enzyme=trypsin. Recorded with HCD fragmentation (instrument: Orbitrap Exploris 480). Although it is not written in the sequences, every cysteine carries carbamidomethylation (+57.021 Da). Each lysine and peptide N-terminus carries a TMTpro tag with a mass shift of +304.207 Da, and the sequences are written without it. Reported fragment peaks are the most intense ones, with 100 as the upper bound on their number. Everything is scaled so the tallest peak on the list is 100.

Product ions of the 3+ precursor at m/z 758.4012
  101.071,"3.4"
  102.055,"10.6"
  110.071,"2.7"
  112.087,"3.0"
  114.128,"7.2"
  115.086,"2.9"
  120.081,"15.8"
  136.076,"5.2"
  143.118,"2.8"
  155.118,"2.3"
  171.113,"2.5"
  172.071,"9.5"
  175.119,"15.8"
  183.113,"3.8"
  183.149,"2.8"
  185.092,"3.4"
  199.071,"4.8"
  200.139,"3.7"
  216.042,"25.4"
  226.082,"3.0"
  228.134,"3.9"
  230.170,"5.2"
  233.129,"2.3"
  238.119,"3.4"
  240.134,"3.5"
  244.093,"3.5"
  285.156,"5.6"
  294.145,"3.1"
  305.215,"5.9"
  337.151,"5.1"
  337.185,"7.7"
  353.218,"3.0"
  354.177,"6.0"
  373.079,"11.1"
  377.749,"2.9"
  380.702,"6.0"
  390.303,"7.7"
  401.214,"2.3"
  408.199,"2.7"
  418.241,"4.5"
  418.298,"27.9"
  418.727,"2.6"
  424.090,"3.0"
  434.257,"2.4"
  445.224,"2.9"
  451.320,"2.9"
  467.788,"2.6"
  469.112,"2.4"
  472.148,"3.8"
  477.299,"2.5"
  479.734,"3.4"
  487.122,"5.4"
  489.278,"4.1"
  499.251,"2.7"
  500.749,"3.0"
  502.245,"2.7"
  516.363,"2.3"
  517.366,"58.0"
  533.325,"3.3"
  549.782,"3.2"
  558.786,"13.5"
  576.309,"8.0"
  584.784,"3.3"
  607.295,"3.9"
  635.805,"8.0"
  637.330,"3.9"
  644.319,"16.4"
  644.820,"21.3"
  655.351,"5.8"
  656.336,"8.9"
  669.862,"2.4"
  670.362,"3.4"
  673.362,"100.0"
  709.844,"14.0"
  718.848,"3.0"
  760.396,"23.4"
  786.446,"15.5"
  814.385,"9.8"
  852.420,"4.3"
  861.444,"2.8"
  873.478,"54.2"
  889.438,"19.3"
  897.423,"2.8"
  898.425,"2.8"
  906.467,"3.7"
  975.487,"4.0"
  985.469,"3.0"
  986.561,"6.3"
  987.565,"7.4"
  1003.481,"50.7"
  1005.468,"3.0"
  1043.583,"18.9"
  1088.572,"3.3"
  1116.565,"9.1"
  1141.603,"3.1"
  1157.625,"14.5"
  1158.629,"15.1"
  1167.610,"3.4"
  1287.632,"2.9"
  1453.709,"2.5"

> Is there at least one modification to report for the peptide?
Yes, list phosphorylation on Y3.

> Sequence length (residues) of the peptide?
18 amino acid residues.

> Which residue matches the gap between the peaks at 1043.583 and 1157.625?
gap=114.042; residue=asparagine (N); residue mass=114.043

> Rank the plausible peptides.
LVY[+79.9663]ENINGLSIPSASGVR
Estimated confidence: 0.99

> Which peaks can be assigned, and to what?
102.055 imm E; 112.087 imm R-NH3; 136.076 imm Y; 143.118 int(GL-CO); 171.113 int(GL); 172.071 int(NG); 175.119 y1; 185.092 int(PS); 200.139 int(NI-CO); 216.042 imm Y(ph); 226.082 int(EN-H2O); 228.134 int(NI); 244.093 int(EN); 285.156 int(ING); 305.215 whole tag; 337.185 y7 2+; 373.079 int(Y[+79.9663]E); 390.303 a1; 401.214 y4-NH3; 418.241 y4; 418.298 b1; 469.112 int(Y[+79.9663]EN-H2O); 472.148 int(VY[+79.9663]E); 487.122 int(Y[+79.9663]EN); 489.278 y5; 499.251 int(PSASGV); 517.366 b2; 576.309 y6; 655.351 y7-H2O; 656.336 y7-NH3; 673.362 y7; 760.396 b3; 786.446 y8; 861.444 a4; 873.478 y9; 889.438 b4; 975.487 a5; 985.469 b5-H2O; 986.561 y10; 987.565 y10 M+1; 1003.481 b5; 1043.583 y11; 1088.572 a6; 1116.565 b6; 1157.625 y12; 1158.629 y12 M+1; 1287.632 b8

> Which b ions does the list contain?
b1, b2, b3, b4, b5, b6 and b8.

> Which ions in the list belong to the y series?
y1, y4, y5, y6, y7, y8, y9, y10, y11 and y12.

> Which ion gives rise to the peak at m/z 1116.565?
m/z 1116.565 represents b6, namely the first 6 residues (LVYENI), charge 1+.

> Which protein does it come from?
Fibroblast growth factor receptor substrate 2 (FRS2, Q8WU20), residues 304 to 321.